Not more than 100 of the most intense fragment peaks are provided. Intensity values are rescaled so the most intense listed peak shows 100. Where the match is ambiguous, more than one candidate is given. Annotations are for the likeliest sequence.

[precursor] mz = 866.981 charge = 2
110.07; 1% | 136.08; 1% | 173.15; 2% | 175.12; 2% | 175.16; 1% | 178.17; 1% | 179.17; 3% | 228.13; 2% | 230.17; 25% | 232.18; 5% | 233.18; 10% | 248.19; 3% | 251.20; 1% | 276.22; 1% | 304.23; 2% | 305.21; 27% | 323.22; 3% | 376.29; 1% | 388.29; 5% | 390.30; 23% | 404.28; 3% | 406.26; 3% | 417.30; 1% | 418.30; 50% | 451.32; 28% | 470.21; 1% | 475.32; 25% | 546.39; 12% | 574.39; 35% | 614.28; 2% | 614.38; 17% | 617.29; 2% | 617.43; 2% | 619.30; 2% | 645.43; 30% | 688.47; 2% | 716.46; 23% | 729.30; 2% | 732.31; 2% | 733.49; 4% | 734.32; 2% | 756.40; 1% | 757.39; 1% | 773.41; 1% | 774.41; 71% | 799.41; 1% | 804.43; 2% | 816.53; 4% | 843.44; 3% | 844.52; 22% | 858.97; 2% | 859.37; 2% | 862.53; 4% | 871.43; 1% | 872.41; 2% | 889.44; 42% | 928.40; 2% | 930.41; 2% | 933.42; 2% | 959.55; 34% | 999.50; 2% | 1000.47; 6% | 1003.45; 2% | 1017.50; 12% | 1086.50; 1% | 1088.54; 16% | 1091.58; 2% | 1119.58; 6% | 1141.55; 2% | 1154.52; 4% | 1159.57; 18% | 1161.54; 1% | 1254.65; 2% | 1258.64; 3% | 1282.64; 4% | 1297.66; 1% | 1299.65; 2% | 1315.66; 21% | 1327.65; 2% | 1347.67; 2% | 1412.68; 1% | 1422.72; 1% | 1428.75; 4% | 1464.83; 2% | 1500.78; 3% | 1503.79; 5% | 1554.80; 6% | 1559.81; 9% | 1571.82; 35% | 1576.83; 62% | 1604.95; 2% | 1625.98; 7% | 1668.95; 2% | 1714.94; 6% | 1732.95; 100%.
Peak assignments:
* 451.32 = y1
* 614.38 = y2
* 774.41 = y3
* 889.44 = y4
* 1017.50 = y5
* 1088.54 = y6
* 1159.57 = y7
* 1258.64 = y8
* 1315.66 = y9
* 418.30 = b1
* 475.32 = b2
* 574.39 = b3
* 645.43 = b4
* 716.46 = b5
* 844.52 = b6
* 959.55 = b7
* 1119.58 = b8
* 1282.64 = b9
* 756.40 = y3-H2O
* 757.39 = y3-NH3
* 871.43 = y4-H2O
* 872.41 = y4-NH3
* 1000.47 = y5-NH3
* 390.30 = a1
* 546.39 = a3
* 617.43 = a4
* 688.47 = a5
* 816.53 = a6
* 1091.58 = a8
* 1254.65 = a9
* 1732.95 = p
* 228.13 = internal GVA
* 136.08 = immonium Y
* 305.21 = cleaved tag
Match: [TMTpro]-IGVAAQN[Deamidated]C[Carbamidomethyl]YK[TMTpro]
Certainty: 0.99
From protein: Triosephosphate isomerase (TPI1, A0A9F2KUS9)
Measured neutral mass: 1731.947 Da

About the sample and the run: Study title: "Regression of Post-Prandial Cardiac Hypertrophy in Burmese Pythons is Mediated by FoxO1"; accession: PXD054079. The sample material stems from Python bivittatus. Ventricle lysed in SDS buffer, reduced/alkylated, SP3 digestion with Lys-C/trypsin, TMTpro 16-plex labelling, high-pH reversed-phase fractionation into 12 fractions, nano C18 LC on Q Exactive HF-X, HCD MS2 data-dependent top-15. Experimental condition: material: heart ventricle tissue; mixed: pooled feeding timepoints (TMT multiplex). Proteolysis: trypsin. Instrument of acquisition: Q Exactive HF-X. The peak lists were processed by MaxQuant, which moves fragments of known charge to their 1+ m/z.